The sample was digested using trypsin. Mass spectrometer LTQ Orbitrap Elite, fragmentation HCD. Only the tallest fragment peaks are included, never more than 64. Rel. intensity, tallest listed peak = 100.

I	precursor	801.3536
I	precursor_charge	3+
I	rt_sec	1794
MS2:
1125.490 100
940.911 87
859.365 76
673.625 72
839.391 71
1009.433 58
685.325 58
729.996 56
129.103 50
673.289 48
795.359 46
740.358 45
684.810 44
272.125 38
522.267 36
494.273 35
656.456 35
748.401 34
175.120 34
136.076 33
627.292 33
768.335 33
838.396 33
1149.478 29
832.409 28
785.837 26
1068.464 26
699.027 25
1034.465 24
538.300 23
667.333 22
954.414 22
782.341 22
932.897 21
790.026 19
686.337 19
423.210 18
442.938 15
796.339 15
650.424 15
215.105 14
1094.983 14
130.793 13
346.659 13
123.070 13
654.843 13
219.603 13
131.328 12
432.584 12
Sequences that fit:
1. VDGLHYFSDDKGNDGDQ(deam)TYVR (0.98)
Calculated monoisotopic mass: 2401.0458 Da; Mass error: -2.9 ppm; Share of listed intensity explained: 67%; Cleavages seen: 16 of 20; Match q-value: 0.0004; Precursor neutral mass: 2401.039 Da
Peak annotations: y10 (1125.490); y16^2 (940.911); y15^2 (859.365); y7 (839.391); y17^2 (1009.433); b6 (685.325); y19^3 (729.996); precursor-H2O^3 (795.359); y12^2 (684.810); b3 (272.125); b5 (522.267); a5 (494.273); y1 (175.120); imm(Y) (136.076); y11^2 (627.292); y20^3 (768.335); b10 (1149.478); b7 (832.409); y14^2 (785.837); y9 (1068.464); b9 (1034.465); y4 (538.300); y5 (667.333); y8 (954.414); b14^2 (782.341); b17^2 (932.897); b2 (215.105)